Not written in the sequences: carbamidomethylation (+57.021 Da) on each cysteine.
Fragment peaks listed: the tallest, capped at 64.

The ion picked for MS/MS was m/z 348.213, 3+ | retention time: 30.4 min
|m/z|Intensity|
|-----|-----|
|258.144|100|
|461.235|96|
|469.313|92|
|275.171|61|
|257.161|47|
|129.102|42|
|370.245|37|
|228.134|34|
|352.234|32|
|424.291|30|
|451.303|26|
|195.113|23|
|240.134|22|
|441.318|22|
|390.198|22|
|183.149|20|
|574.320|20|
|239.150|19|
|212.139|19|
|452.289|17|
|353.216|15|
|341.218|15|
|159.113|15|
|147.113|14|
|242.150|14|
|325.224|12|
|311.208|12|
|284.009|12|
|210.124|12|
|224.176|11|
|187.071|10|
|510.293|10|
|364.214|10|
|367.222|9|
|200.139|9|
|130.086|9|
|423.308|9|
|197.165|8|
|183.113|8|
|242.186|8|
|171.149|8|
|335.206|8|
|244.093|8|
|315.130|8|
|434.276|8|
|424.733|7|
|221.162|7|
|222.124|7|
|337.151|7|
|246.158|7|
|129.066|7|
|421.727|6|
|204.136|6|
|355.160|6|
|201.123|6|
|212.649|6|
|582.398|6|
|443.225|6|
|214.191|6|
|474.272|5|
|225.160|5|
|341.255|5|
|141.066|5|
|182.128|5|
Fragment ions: 147.113: y1 +K, 275.171: y2 +Q, 390.198: y3 +D, 461.235: y4 +A, 574.320: y5 +L, 242.186: b2 +KI, 370.245: b3 +Q, 469.313: b4 +V, 582.398: b5 +L, 129.102: y1-H2O, 130.086: y1-NH3, 257.161: y2-H2O, 258.144: y2-NH3, 443.225: y4-H2O, 224.176: b2-H2O, 225.160: b2-NH3, 352.234: b3-H2O, 353.216: b3-NH3, 451.303: b4-H2O, 452.289: b4-NH3, 214.191: a2, 441.318: a4, 187.071: AD internal, 200.139: QV-CO internal, 228.134: QV internal, 242.150: IQ internal, 244.093: DQ internal, 315.130: ADQ internal, 341.218: IQV internal
Likeliest peptide: KIQVLADQK
Probability correct: 0.99
PTMs: none; Formula: C46H83N13O14; Calculated monoisotopic mass: 1041.6182 Da; Bond coverage: 7 of 8; Protein match: Trafficking kinesin-binding protein 2 (TRAK2, O60296); Protein positions: 510-518; Taxon: Homo sapiens; Order not fixed by the main ion series: K1-I2

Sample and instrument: The specimen is from Homo sapiens. Protein digestion was performed with trypsin. Peptide fragmentation: HCD.